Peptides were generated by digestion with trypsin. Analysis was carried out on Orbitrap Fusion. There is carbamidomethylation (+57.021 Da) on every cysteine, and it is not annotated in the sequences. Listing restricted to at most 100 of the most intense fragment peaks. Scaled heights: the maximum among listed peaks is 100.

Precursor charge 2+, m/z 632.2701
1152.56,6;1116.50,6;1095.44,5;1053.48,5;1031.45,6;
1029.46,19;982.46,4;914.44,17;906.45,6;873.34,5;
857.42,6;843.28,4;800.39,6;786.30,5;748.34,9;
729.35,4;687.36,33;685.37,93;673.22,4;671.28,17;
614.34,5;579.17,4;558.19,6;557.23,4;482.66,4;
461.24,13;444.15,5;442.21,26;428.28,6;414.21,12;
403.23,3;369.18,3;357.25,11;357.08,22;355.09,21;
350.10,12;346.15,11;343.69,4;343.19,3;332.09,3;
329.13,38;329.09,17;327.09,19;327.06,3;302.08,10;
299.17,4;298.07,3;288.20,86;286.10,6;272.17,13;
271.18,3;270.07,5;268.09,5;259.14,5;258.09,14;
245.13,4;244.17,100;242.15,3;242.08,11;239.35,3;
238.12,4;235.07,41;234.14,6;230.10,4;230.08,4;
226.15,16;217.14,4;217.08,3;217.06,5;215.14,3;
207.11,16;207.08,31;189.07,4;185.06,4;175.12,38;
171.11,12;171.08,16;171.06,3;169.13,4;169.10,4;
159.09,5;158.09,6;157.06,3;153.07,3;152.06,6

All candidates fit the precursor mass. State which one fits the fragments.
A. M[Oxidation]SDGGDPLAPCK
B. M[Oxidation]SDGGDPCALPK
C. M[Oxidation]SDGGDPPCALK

M[Oxidation]SDGGDPCALPK, candidate B. The b and y ion matches total 10 for A, 13 for B and 10 for C.

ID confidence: 99%
Ion assignments:
ion	m/z
b2-CH4SO+	171.08
a2+	207.08
b2-H2O+	217.06
y2-H2O+	226.15
internal DGG	230.08
b2+	235.07
y2+	244.17
b3-CH4SO+	286.10
internal PCA	329.13
b3-H2O+	332.09
y6++	343.19
b3+	350.10
y3+	357.25
y4+	428.28
internal PCAL	442.21
internal DPCA	444.15
b6+	579.17
y6+	685.37
y7+	800.39
y8+	857.42
y9+	914.44
y10+	1029.46
y11+	1116.50